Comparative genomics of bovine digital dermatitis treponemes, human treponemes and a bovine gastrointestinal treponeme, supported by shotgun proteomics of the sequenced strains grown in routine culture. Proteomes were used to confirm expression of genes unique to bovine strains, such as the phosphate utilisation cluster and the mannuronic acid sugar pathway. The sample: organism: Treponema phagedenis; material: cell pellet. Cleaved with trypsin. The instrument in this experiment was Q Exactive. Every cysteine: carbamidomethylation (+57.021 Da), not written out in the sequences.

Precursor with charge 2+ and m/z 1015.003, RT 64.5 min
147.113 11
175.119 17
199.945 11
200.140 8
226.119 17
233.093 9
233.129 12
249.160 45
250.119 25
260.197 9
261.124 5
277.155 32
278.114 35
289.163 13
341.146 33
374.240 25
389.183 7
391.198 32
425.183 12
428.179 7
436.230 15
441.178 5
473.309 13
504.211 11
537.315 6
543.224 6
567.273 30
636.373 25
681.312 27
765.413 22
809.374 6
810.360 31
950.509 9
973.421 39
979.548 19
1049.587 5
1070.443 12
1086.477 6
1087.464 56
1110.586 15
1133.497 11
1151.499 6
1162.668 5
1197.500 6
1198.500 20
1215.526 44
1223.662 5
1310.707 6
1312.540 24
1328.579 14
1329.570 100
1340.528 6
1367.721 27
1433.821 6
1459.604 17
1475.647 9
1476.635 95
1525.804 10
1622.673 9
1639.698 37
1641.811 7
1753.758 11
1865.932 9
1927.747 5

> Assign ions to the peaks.
147.113: y1, 233.129: a2, 260.197: y2, 261.124: b2, 341.146: PQD internal, 374.240: y3, 389.183: b3, 428.179: PQDS internal, 473.309: y4, 504.211: b4, 636.373: y5, 765.413: y6, 979.548: y8, 1110.586: y9, 1133.497: b11-H2O, 1151.499: b11, 1223.662: y10, 1310.707: y11, 1367.721: y12, 1525.804: y14, 1865.932: y17

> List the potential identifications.
- YPQDSAGSLMTIEYVNLK - secure

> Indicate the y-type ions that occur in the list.
y1, y2, y3, y4, y5, y6, y8, y9, y10, y11, y12, y14 and y17.

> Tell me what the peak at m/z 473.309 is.
m/z 473.309 corresponds to y4, i.e. the last 4 residues (VNLK), charge 1+.

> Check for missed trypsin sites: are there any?
None present.